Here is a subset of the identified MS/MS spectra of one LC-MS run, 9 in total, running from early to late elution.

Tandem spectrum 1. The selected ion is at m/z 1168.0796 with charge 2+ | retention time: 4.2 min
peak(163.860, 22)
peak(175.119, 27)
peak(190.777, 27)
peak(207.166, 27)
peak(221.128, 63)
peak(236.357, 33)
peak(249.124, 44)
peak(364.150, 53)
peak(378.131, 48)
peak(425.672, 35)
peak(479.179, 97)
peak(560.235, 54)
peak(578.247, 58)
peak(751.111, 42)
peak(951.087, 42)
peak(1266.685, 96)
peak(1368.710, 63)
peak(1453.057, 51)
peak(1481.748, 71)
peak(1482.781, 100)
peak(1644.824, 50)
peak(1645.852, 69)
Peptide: TFDDVLYNTPLTTC[Carbamidomethyl]YSLIAK (confidence 90%)
Molecular formula: C106H163N23O34S
Calculated mass: 2334.1454 Da
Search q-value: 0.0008
Peak annotations: 1266.69 -> y11, 1481.75 -> y13, 1644.82 -> y14, 249.12 -> b2, 364.15 -> b3, 479.18 -> b4, 578.25 -> b5, 560.24 -> b5-18, 221.13 -> a2, 378.13 -> internal FDD

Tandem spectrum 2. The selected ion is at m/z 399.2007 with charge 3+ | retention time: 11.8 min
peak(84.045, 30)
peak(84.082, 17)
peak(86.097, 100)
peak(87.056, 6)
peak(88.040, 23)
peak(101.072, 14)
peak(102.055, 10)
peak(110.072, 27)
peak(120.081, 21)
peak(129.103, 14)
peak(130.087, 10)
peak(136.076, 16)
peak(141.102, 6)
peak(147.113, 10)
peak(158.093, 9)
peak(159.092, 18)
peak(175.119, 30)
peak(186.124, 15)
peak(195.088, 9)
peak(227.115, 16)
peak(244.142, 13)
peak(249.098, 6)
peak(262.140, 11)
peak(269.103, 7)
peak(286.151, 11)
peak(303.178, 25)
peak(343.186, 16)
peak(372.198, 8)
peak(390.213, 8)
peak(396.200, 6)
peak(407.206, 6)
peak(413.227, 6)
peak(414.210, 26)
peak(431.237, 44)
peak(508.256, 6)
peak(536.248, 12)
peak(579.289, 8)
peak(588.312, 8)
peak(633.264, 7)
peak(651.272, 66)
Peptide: SRYEDIQQR picked at isotope +1 (confidence 90%)
Molecular formula: C49H79N17O18
Calculated mass: 1193.5789 Da
Peak annotations: 175.12 -> y1, 303.18 -> y2, 431.24 -> y3, 244.14 -> b2, 407.21 -> b3, 536.25 -> b4, 651.27 -> b5, 158.09 -> y1-17, 286.15 -> y2-17, 413.23 -> y3-18, 414.21 -> y3-17, 227.12 -> b2-17, 633.26 -> b5-18, 508.26 -> a4, 84.05 -> imm(E-18), 86.10 -> imm(L/I), 88.04 -> imm(D), 101.07 -> imm(Q), 102.06 -> imm(E), 136.08 -> imm(Y)

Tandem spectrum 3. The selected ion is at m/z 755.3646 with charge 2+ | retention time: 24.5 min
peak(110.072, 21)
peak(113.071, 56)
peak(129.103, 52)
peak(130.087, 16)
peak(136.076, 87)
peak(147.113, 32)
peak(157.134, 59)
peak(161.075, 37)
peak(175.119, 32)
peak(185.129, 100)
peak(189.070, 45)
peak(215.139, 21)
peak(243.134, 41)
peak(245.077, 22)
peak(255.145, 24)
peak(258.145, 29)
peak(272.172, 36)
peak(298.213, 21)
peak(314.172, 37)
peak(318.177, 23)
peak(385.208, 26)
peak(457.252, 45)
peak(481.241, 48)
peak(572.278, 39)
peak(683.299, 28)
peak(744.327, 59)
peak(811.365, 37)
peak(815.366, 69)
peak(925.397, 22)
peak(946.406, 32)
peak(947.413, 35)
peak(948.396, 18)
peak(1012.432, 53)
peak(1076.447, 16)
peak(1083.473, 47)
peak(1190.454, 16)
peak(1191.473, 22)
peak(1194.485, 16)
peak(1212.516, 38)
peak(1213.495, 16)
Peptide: IAIEASNGASDYGNK (confidence 99%)
Molecular formula: C63H100N18O25
Calculated mass: 1508.7107 Da
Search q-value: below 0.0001
Peak annotations: 147.11 -> y1, 318.18 -> y3, 481.24 -> y4, 683.30 -> y6, 811.37 -> y8, 925.40 -> y9, 1012.43 -> y10, 1083.47 -> y11, 1212.52 -> y12, 185.13 -> b2, 298.21 -> b3, 129.10 -> y1-18, 130.09 -> y1-17, 157.13 -> a2, 215.14 -> internal IE-28, 243.13 -> internal IE, 314.17 -> internal AIE, 385.21 -> internal AIEA, 136.08 -> imm(Y)
Looks chimeric with: GMEDEMAGDDGQPR/2 at m/z 754.29, with 175.12 -> y1, 189.07 -> b2, 272.17 -> y2, 457.25 -> y4, 572.28 -> y5, 744.33 -> y7, 815.37 -> y8, 946.41 -> y9

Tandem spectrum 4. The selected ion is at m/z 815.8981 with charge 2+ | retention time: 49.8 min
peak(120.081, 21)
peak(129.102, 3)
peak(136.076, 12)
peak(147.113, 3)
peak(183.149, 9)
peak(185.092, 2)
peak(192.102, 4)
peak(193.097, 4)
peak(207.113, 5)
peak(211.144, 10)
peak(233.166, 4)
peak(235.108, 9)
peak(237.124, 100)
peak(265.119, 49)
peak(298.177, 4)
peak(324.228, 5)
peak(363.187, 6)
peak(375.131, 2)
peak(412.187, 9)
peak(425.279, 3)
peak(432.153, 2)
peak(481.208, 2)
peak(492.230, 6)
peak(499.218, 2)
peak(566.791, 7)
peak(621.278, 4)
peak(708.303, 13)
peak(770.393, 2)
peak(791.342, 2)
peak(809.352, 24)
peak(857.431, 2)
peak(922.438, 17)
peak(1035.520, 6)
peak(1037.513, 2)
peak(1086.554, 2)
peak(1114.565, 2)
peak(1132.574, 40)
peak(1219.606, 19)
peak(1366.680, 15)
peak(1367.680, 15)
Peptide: TYFSPLLTSEESEK (confidence 99%)
Molecular formula: C73H111N15O27
Calculated mass: 1629.7774 Da
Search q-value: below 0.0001
Peak annotations: 147.11 -> y1, 363.19 -> y3, 492.23 -> y4, 621.28 -> y5, 708.30 -> y6, 809.35 -> y7, 922.44 -> y8, 1035.52 -> y9, 1132.57 -> y10, 566.79 -> y10^2, 1219.61 -> y11, 1366.68 -> y12, 265.12 -> b2, 412.19 -> b3, 499.22 -> b4, 129.10 -> y1-18, 791.34 -> y7-18, 1114.57 -> y10-18, 481.21 -> b4-18, 237.12 -> a2, 183.15 -> internal PL-28, 185.09 -> internal SP, 207.11 -> internal FS-28, 211.14 -> internal PL, 235.11 -> internal FS, 298.18 -> internal SPL, 324.23 -> internal PLL, 425.28 -> internal PLLT, 120.08 -> imm(F), 136.08 -> imm(Y), 1367.68 -> y12 13C

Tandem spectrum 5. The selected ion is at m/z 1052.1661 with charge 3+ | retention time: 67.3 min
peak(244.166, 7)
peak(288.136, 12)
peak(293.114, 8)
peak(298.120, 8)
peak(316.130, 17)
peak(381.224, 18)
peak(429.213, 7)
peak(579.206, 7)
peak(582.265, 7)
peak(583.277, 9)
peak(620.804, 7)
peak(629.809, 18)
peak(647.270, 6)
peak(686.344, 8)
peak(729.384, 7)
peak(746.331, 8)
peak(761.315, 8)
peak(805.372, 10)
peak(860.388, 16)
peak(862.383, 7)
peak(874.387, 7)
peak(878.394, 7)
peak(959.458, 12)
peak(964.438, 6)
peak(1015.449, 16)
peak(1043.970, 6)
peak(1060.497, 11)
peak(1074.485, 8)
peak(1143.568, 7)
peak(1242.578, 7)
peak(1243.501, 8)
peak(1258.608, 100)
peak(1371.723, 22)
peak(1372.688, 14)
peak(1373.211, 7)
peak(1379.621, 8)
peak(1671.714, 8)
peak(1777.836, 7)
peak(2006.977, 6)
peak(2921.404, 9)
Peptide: EWLNGYESLGGGDYEILPTTVNYSDHPK (confidence 90%)
Molecular formula: C142H204N34O48
Calculated mass: 3153.4567 Da
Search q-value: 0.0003
Peak annotations: 244.17 -> y2, 381.22 -> y3, 583.28 -> y5, 860.39 -> y7, 959.46 -> y8, 1060.50 -> y9, 1258.61 -> y11, 629.81 -> y11^2, 686.34 -> y12^2, 316.13 -> b2, 429.21 -> b3, 620.80 -> y11-18^2, 298.12 -> b2-18, 582.27 -> b5-18, 874.39 -> b7-18, 1074.49 -> b9-18, 288.14 -> a2, 293.11 -> internal YE

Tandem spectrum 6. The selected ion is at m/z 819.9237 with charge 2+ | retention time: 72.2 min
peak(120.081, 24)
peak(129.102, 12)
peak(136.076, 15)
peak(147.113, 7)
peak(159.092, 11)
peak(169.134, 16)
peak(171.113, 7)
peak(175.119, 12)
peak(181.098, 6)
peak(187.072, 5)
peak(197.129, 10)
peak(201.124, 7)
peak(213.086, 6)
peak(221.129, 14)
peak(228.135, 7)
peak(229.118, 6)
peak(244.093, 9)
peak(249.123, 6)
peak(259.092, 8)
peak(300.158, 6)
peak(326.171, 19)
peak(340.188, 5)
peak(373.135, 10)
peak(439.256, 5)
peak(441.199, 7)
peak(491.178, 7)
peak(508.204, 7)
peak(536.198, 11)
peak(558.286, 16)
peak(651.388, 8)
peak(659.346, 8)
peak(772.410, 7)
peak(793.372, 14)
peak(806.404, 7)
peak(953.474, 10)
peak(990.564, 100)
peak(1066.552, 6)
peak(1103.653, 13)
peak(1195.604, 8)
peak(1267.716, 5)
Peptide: GGEEYIPLESYLLR (confidence 90%)
Molecular formula: C75H115N17O24
Calculated mass: 1637.8301 Da
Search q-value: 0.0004
Peak annotations: 175.12 -> y1, 651.39 -> y5, 990.56 -> y8, 1103.65 -> y9, 244.09 -> b3, 373.14 -> b4, 536.20 -> b5, 508.20 -> a5, 340.19 -> internal PLE, 136.08 -> imm(Y)

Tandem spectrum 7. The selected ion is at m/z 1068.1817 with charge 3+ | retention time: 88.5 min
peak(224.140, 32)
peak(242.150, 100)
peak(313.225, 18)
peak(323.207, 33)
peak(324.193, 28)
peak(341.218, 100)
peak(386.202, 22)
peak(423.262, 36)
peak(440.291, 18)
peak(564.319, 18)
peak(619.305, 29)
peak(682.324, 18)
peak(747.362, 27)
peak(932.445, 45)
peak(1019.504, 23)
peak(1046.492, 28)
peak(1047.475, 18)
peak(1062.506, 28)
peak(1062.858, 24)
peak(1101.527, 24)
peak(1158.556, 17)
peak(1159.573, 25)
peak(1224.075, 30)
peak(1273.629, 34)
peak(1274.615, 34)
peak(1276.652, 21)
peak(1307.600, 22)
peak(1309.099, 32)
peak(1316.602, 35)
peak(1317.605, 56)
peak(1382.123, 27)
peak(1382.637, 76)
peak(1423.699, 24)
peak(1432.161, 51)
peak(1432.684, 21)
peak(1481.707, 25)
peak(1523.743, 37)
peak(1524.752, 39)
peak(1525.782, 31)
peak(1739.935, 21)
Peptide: QLVVMGEMNYGENTIHININGQQSQEQK (confidence 90%)
Molecular formula: C134H216N40O47S2
Calculated mass: 3201.5183 Da
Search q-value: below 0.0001
Peak annotations: 619.31 -> y5, 747.36 -> y6, 932.45 -> y8, 1046.49 -> y9, 1159.57 -> y10, 1273.63 -> y11, 1523.74 -> y13, 1019.50 -> y18^2, 1316.60 -> y23^2, 1382.12 -> y24^2, 242.15 -> b2, 341.22 -> b3, 440.29 -> b4, 386.20 -> y3-18, 1307.60 -> y23-18^2, 224.14 -> b2-18, 323.21 -> b3-18, 324.19 -> b3-17, 423.26 -> b4-17, 313.23 -> a3, 1062.51 -> p-17^3, 1524.75 -> y13 13C

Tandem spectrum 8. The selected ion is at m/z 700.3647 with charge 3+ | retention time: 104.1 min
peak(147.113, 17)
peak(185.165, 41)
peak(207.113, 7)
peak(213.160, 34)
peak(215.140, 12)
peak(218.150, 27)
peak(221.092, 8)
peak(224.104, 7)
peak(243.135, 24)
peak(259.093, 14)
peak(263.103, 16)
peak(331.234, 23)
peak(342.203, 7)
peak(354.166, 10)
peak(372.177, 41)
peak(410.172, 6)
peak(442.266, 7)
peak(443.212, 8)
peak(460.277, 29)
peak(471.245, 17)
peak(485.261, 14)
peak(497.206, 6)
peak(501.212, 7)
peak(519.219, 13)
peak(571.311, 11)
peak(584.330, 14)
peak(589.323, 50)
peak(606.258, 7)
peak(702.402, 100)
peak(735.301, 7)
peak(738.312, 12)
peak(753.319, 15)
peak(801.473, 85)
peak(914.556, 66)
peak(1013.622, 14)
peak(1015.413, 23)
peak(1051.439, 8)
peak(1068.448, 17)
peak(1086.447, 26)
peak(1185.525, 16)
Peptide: YGGPGSSFFDAVLVIEELAK (confidence 99%)
Molecular formula: C98H147N21O30
Calculated mass: 2098.0623 Da
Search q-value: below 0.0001
Peak annotations: 147.11 -> y1, 218.15 -> y2, 331.23 -> y3, 460.28 -> y4, 589.32 -> y5, 702.40 -> y6, 801.47 -> y7, 914.56 -> y8, 1013.62 -> y9, 221.09 -> b2, 519.22 -> b6, 606.26 -> b7, 753.32 -> b8, 1015.41 -> b10, 1086.45 -> b11, 1185.53 -> b12, 442.27 -> y4-18, 571.31 -> y5-18, 501.21 -> b6-18, 735.30 -> b8-18, 1068.45 -> b11-18, 185.17 -> internal VL-28, 213.16 -> internal VL, 215.14 -> internal IE-28, 243.14 -> internal IE, 259.09 -> internal EE, 263.10 -> internal FD, 342.20 -> internal VIE, 354.17 -> internal IEE-18, 372.18 -> internal IEE, 410.17 -> internal FFD, 443.21 -> internal EELA, 471.25 -> internal VIEE, 485.26 -> internal IEEL, 497.21 -> internal SFFD

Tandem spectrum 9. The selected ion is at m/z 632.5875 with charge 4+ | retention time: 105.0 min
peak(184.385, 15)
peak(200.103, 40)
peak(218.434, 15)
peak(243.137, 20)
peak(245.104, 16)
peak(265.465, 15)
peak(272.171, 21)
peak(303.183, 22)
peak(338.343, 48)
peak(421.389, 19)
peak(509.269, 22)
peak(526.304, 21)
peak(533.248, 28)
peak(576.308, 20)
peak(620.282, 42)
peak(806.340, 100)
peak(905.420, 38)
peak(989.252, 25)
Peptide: AQVQVVAGTNTVLEVLVGESTC[Carbamidomethyl]PR (confidence 90%)
Molecular formula: C107H183N31O37S
Calculated mass: 2526.3112 Da
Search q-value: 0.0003
Peak annotations: 272.17 -> y2, 533.25 -> y4, 620.28 -> y5, 806.34 -> y7, 905.42 -> y8, 200.10 -> b2, 526.30 -> b5, 509.27 -> b5-17

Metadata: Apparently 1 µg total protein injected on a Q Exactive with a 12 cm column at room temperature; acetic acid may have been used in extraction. The protease used was trypsin. Method used for fragmentation: HCD.